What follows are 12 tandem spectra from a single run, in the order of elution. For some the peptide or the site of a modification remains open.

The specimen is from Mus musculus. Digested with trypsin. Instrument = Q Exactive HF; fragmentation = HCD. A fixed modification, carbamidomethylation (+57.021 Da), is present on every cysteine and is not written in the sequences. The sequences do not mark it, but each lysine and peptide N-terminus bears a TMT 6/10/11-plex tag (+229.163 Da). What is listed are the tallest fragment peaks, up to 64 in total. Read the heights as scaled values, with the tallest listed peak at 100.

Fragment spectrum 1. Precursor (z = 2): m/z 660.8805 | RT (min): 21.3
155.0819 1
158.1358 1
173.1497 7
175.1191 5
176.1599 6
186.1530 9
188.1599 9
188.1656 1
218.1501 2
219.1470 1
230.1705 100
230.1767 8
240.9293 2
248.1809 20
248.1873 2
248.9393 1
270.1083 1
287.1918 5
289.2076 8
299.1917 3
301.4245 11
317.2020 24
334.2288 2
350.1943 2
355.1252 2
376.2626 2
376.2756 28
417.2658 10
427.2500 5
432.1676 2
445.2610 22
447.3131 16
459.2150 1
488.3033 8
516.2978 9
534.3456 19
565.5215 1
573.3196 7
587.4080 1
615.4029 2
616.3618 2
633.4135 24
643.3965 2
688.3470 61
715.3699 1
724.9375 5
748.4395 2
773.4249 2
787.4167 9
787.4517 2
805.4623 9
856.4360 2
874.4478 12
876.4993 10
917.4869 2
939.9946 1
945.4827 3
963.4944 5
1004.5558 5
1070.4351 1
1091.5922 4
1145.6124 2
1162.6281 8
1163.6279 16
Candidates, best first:
1. SQAGDVSAK | 99%
Elemental formula: C50[13C]8H99N13[15N]2O19; Share of listed intensity explained: 71%; Bonds covered: 8 of 8; Taxon: Mus musculus
Identified fragments: {"376.28": "y1", "447.31": "y2", "534.35": "y3", "633.41": "y4", "748.44": "y5", "805.46": "y6", "876.50": "y7", "1004.56": "y8", "317.20": "b1", "445.26": "b2", "516.30": "b3", "573.32": "b4", "688.35": "b5", "787.42": "b6", "874.45": "b7", "945.48": "b8", "615.40": "y4-H2O", "787.45": "y6-H2O", "427.25": "b2-H2O", "856.44": "b7-H2O", "289.21": "a1", "417.27": "a2", "488.30": "a3", "917.49": "a8", "230.17": "intact tag"}

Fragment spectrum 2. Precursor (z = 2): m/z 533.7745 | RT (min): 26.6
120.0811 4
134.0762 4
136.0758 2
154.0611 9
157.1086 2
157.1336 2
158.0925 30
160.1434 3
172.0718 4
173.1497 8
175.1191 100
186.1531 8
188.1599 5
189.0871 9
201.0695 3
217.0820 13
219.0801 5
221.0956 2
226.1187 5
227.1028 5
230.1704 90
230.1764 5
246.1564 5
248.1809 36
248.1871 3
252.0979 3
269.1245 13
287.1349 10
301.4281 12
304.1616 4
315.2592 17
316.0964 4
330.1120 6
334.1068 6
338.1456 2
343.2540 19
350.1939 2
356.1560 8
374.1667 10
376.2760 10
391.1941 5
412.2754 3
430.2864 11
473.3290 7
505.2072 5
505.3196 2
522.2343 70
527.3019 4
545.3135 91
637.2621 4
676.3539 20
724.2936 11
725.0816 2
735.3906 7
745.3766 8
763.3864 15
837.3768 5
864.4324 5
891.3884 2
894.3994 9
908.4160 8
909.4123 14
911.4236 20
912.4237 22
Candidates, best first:
1. LSDMSER | 99%
Elemental formula: C40[13C]4H76N11[15N]O16S; Share of listed intensity explained: 69%; Bonds covered: 6 of 6; Taxon: Mus musculus
Identified fragments: {"175.12": "y1", "304.16": "y2", "391.19": "y3", "522.23": "y4", "637.26": "y5", "724.29": "y6", "343.25": "b1", "430.29": "b2", "545.31": "b3", "676.35": "b4", "763.39": "b5", "157.11": "y1-H2O", "158.09": "y1-NH3", "287.13": "y2-NH3", "374.17": "y3-NH3", "505.21": "y4-NH3", "412.28": "b2-H2O", "527.30": "b3-H2O", "745.38": "b5-H2O", "315.26": "a1", "735.39": "a5", "189.09": "internal SE-CO", "201.07": "internal MS-H2O", "217.08": "internal SE", "219.08": "internal MS", "316.10": "internal SDM-H2O", "334.11": "internal SDM", "230.17": "intact tag"}

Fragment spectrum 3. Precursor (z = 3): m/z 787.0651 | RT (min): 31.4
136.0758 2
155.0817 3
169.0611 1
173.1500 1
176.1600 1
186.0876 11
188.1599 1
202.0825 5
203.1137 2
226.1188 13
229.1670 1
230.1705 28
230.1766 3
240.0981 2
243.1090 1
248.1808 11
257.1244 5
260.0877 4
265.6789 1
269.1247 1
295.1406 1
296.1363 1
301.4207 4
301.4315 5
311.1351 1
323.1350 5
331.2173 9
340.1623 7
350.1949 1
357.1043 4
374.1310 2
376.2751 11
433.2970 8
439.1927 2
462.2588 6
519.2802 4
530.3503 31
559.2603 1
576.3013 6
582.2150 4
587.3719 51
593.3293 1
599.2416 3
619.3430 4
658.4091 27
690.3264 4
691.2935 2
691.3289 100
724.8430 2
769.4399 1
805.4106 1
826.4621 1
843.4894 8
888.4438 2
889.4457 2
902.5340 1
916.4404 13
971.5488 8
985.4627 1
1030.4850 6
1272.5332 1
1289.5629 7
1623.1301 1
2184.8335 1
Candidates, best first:
1. TMGGDPQNSGDVGAGQAGPGK | 99%
Elemental formula: C91[13C]8H161N27[15N]2O35S; Share of listed intensity explained: 84%; Bonds covered: 16 of 20; Taxon: Mus musculus
Identified fragments: {"376.28": "y1", "433.30": "y2", "530.35": "y3", "265.68": "y3++", "587.37": "y4", "658.41": "y5", "843.49": "y7", "971.55": "y9", "593.33": "y11++", "331.22": "b1", "462.26": "b2", "519.28": "b3", "576.30": "b4", "691.33": "b5", "916.44": "b7", "1030.49": "b8", "1289.56": "b11", "769.44": "y6-NH3", "826.46": "y7-NH3", "1272.53": "b11-NH3", "888.44": "a7", "155.08": "internal GP", "186.09": "internal GQ", "202.08": "internal NS", "226.12": "internal PQ", "243.11": "internal QN", "257.12": "internal AGQ", "260.09": "internal SGD", "340.16": "internal PQN", "374.13": "internal NSGD", "599.24": "internal PQNSGD", "230.17": "intact tag", "889.45": "a7 M+1"}

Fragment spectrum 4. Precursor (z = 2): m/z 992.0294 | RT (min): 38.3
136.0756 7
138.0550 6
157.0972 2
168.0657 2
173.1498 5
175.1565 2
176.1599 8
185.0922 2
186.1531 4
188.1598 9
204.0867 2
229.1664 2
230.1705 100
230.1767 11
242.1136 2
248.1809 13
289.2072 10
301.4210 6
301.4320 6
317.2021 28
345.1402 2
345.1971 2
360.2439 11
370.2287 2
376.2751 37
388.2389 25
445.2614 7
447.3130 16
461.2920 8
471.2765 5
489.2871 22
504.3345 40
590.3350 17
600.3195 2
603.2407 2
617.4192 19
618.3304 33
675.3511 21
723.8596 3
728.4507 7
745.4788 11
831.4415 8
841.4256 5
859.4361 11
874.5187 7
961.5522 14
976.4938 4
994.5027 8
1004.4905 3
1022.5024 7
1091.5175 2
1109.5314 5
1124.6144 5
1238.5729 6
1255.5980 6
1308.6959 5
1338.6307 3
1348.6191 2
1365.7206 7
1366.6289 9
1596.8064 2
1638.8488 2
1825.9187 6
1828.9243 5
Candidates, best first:
1. SATEGPSYSEQLGAK | 99%
Elemental formula: C80[13C]8H141N19[15N]2O30; Share of listed intensity explained: 82%; Bonds covered: 13 of 14; Taxon: Mus musculus
Identified fragments: {"376.28": "y1", "447.31": "y2", "504.33": "y3", "617.42": "y4", "745.48": "y5", "874.52": "y6", "961.55": "y7", "1124.61": "y8", "1308.70": "y10", "1365.72": "y11", "317.20": "b1", "388.24": "b2", "489.29": "b3", "618.33": "b4", "675.35": "b5", "859.44": "b7", "1022.50": "b8", "1109.53": "b9", "1238.57": "b10", "1366.63": "b11", "728.45": "y5-NH3", "370.23": "b2-H2O", "471.28": "b3-H2O", "600.32": "b4-H2O", "841.43": "b7-H2O", "1004.49": "b8-H2O", "1091.52": "b9-H2O", "1348.62": "b11-H2O", "289.21": "a1", "360.24": "a2", "461.29": "a3", "590.34": "a4", "831.44": "a7", "994.50": "a8", "1338.63": "a11", "157.10": "internal PS-CO", "185.09": "internal PS", "242.11": "internal GPS", "345.14": "internal SEQ", "136.08": "immonium Y", "230.17": "intact tag"}

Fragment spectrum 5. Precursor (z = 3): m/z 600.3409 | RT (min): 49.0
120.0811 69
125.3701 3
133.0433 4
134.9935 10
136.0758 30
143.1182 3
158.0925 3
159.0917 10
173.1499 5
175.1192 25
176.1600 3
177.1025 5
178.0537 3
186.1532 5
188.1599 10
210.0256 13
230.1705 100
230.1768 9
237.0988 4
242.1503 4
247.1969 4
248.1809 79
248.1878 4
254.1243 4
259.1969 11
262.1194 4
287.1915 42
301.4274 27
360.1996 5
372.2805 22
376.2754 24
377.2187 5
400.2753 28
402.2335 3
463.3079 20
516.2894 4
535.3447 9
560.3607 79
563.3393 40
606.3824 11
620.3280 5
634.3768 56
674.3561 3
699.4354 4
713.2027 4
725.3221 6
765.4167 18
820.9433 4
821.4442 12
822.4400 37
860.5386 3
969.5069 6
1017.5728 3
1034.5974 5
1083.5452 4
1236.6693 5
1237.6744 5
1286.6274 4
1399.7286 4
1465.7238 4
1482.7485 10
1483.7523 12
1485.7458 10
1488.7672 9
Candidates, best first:
1. GIYAMGFNRPSK | 99%
Elemental formula: C76[13C]8H133N19[15N]2O20S; Share of listed intensity explained: 66%; Bonds covered: 11 of 11; Taxon: Mus musculus
Identified fragments: {"376.28": "y1", "463.31": "y2", "560.36": "y3", "1034.60": "y7", "1236.67": "y9", "1399.73": "y10", "287.19": "b1", "400.28": "b2", "563.34": "b3", "634.38": "b4", "765.42": "b5", "822.44": "b6", "969.51": "b7", "1083.55": "b8", "620.33": "b9++", "699.44": "y4-NH3", "1017.57": "y7-NH3", "259.20": "a1", "372.28": "a2", "535.34": "a3", "606.38": "a4", "262.12": "internal FN", "120.08": "immonium F", "136.08": "immonium Y", "230.17": "intact tag", "1237.67": "y9 M+1"}

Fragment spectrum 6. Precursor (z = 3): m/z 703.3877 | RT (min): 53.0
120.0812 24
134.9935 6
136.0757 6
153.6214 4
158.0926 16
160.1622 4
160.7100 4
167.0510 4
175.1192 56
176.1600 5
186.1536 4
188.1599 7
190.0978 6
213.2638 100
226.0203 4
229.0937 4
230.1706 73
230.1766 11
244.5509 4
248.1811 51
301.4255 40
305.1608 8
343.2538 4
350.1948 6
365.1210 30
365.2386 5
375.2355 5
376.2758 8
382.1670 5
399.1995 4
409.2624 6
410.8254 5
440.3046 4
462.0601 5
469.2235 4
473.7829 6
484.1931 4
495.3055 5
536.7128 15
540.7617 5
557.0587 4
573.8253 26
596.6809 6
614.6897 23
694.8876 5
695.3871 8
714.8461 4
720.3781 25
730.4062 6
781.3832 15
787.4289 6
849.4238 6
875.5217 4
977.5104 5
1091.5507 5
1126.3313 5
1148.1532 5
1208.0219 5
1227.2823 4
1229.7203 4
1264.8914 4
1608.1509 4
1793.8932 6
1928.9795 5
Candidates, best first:
1. TKEEAELEANNVFR | 99%
Elemental formula: C86[13C]8H152N22[15N]2O30; Share of listed intensity explained: 37%; Bonds covered: 9 of 13; Taxon: Mus musculus
Identified fragments: {"175.12": "y1", "720.38": "y6", "849.42": "y7", "1091.55": "y9", "409.26": "b3++", "473.78": "b4++", "573.83": "b6++", "694.89": "b8++", "730.41": "b9++", "787.43": "b10++", "158.09": "y1-NH3", "305.16": "y2-NH3", "399.20": "internal ANNV", "120.08": "immonium F", "230.17": "intact tag", "695.39": "b8++ M+1"}

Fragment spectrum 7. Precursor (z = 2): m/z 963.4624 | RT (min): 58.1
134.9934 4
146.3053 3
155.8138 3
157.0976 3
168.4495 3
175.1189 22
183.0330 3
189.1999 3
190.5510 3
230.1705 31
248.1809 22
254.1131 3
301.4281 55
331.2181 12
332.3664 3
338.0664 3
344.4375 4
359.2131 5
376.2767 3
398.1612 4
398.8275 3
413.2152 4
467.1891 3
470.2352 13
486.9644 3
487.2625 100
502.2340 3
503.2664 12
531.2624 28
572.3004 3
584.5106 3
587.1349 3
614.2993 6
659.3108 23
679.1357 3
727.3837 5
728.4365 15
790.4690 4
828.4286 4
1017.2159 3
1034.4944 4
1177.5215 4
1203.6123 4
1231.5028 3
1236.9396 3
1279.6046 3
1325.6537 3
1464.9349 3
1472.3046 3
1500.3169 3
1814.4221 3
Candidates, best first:
1. EGDM[+15.9949]LTLFDGDGPSAR | 90%
Elemental formula: C78[13C]4H129N20[15N]O30S; Share of listed intensity explained: 58%; Bonds covered: 6 of 15; Taxon: Mus musculus
Identified fragments: {"175.12": "y1", "487.26": "y5", "659.31": "y7", "1034.49": "y10", "359.21": "b1", "531.26": "b3", "413.22": "y4-NH3", "470.24": "y5-NH3", "614.30": "b4-CH4SO", "727.38": "b5-CH4SO", "828.43": "b6-CH4SO", "1203.61": "b9-CH4SO", "331.22": "a1", "503.27": "a3", "230.17": "intact tag"}

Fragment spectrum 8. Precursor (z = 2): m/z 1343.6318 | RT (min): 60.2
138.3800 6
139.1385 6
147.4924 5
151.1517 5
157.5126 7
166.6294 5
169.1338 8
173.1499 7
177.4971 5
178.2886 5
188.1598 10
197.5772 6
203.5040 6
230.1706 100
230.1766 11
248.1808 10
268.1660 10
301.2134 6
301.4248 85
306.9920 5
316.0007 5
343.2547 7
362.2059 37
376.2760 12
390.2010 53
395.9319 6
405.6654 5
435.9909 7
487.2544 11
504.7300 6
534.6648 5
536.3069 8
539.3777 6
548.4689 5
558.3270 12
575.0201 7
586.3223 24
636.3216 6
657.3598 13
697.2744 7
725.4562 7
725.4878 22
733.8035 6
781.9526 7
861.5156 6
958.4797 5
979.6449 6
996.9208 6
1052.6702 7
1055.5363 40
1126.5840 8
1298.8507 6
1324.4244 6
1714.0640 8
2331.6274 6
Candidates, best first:
1. CPVAMEEADDNVAPSSTFCK | 90%
Elemental formula: C107[13C]8H182N26[15N]2O39S3; Share of listed intensity explained: 48%; Bonds covered: 9 of 19; Taxon: Mus musculus
Identified fragments: {"376.28": "y1", "536.31": "y2", "958.48": "y6", "1055.54": "y7", "1126.58": "y8", "390.20": "b1", "487.25": "b2", "586.32": "b3", "657.36": "b4", "362.21": "a1", "558.33": "a3", "268.17": "internal PVA", "230.17": "intact tag"}

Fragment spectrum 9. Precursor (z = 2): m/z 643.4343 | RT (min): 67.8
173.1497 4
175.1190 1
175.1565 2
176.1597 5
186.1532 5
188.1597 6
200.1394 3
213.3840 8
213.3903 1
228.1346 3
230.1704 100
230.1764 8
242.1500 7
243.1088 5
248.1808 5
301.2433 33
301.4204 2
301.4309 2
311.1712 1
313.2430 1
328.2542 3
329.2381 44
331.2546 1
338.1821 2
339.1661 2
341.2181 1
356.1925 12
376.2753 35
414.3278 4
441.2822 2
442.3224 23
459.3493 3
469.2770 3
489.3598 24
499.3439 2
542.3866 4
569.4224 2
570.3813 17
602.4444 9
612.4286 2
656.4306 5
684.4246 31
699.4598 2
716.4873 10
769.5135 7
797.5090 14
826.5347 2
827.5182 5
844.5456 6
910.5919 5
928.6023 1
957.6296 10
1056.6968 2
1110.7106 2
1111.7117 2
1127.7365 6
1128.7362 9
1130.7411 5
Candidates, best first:
1. VLQNIIK | 55%
2. VLQNLLK | 45%
These differ only by I and L, which have the same mass.
Identified fragments, taking the likeliest candidate: {"376.28": "y1", "489.36": "y2", "602.44": "y3", "716.49": "y4", "844.55": "y5", "957.63": "y6", "329.24": "b1", "442.32": "b2", "570.38": "b3", "684.42": "b4", "797.51": "b5", "910.59": "b6", "699.46": "y4-NH3", "827.52": "y5-NH3", "301.24": "a1", "414.33": "a2", "542.39": "a3", "656.43": "a4", "769.51": "a5", "200.14": "internal NI-CO", "228.13": "internal NI", "242.15": "internal LQ", "243.11": "internal QN", "341.22": "internal NII", "356.19": "internal LQN", "469.28": "internal LQNI", "230.17": "intact tag"}

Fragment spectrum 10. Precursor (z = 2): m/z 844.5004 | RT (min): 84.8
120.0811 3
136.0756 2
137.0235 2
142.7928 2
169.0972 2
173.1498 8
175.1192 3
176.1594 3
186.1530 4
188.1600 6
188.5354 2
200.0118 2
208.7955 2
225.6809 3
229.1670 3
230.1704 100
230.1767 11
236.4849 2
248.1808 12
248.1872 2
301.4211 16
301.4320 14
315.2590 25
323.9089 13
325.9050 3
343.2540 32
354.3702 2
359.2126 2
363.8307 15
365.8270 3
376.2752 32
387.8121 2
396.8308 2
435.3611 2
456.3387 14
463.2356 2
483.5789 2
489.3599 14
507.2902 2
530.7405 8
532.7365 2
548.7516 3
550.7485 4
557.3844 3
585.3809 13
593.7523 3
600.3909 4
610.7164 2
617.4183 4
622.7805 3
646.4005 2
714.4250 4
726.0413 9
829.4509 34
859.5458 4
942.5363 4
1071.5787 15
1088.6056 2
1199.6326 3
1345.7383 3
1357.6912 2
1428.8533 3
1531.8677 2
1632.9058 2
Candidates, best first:
1. ILEEDLEQIK | 99%
Elemental formula: C70[13C]8H132N14[15N]2O24; Share of listed intensity explained: 60%; Bonds covered: 9 of 9; Taxon: Mus musculus
Identified fragments: {"376.28": "y1", "489.36": "y2", "617.42": "y3", "859.55": "y5", "1345.74": "y9", "343.25": "b1", "456.34": "b2", "585.38": "b3", "714.43": "b4", "829.45": "b5", "942.54": "b6", "1071.58": "b7", "1199.63": "b8", "600.39": "y3-NH3", "315.26": "a1", "557.38": "a3", "230.17": "intact tag"}

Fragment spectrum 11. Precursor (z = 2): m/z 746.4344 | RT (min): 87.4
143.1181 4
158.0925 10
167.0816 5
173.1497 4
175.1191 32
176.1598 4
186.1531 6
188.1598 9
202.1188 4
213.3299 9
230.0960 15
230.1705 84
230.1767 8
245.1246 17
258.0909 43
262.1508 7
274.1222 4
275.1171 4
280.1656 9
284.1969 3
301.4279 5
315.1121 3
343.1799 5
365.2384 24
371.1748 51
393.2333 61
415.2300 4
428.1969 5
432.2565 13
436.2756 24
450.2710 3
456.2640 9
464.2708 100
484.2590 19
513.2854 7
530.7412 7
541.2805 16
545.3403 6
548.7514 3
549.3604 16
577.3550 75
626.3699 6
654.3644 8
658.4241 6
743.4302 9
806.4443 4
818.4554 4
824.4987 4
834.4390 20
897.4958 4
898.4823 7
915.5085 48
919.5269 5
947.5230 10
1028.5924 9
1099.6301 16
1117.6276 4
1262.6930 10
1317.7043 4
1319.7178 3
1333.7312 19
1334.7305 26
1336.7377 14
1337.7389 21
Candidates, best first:
1. YAIPCLIGISR | 99%
Elemental formula: C65[13C]4H115N16[15N]O17S; Share of listed intensity explained: 77%; Bonds covered: 10 of 10; Taxon: Mus musculus
Identified fragments: {"175.12": "y1", "262.15": "y2", "432.26": "y4", "545.34": "y5", "658.42": "y6", "818.46": "y7", "915.51": "y8", "1028.59": "y9", "1099.63": "y10", "393.23": "b1", "464.27": "b2", "577.36": "b3", "834.44": "b5", "947.52": "b6", "1117.63": "b8", "158.09": "y1-NH3", "245.12": "y2-NH3", "415.23": "y4-NH3", "897.50": "y8-H2O", "898.48": "y8-NH3", "365.24": "a1", "436.28": "a2", "549.36": "a3", "806.44": "a5", "919.53": "a6", "230.10": "internal PC-CO", "258.09": "internal PC", "274.12": "internal CL", "284.20": "internal LIG", "371.17": "internal IPC", "484.26": "internal IPCL", "541.28": "internal PCLIG", "654.36": "internal PCLIGI", "230.17": "intact tag"}

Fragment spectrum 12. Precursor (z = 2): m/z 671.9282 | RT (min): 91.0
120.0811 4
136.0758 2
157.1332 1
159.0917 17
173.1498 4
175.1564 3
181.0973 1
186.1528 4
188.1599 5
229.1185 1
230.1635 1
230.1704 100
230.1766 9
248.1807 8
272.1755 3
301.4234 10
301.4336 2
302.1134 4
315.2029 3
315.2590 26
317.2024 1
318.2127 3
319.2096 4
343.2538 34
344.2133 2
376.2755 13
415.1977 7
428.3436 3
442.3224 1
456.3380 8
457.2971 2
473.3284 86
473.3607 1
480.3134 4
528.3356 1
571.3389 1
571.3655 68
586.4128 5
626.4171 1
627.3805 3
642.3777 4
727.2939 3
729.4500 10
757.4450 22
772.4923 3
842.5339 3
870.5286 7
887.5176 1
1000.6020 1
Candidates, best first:
1. IIDWIPK | 85%
2. ILDWLPK | 10%
These differ only by I and L, which have the same mass.
Elemental formula: C60[13C]8H109N11[15N]2O14; Share of listed intensity explained: 82%; Bonds covered: 6 of 6
Identified fragments, taking the likeliest candidate: {"376.28": "y1", "473.33": "y2", "586.41": "y3", "772.49": "y4", "887.52": "y5", "1000.60": "y6", "343.25": "b1", "456.34": "b2", "571.37": "b3", "757.45": "b4", "870.53": "b5", "315.26": "a1", "428.34": "a2", "729.45": "a4", "842.53": "a5", "229.12": "internal ID", "302.11": "internal DW", "415.20": "internal IDW", "159.09": "immonium W", "230.17": "intact tag"}